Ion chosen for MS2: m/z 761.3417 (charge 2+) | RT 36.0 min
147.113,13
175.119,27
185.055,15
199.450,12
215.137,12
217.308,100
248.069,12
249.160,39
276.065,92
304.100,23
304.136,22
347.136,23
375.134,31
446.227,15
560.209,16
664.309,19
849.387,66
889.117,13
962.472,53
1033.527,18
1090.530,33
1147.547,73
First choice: C[Carbamidomethyl]DVGGALGQSC[Carbamidomethyl]ELR (prob. 0.99)
Modified residues: carbamidomethylation on C1 and carbamidomethylation on C11 | Formula: C59H100N20O23S2 | Calculated monoisotopic mass: 1520.6712 Da | Precursor error: -1.5 ppm | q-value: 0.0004 | Species: Bos taurus | Measured neutral mass: 1520.669 Da
Peak assignments: y1 175.119 | a2 248.069 | b2 276.065 | a3 347.136 | b3 375.134 | b6 560.209 | y5 664.309 | y7 849.387 | y8 962.472 | y10 1090.530 | y11 1147.547

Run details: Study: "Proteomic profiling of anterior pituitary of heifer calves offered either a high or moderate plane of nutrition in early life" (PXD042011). Sample source (organism): Bos taurus. Sample conditions: material: anterior pituitary; treatment: high plane of nutrition; time: 21 weeks of age. The proteins underwent trypsin digestion. The fragmentation method was HCD, and the measurements were made on Q Exactive HF.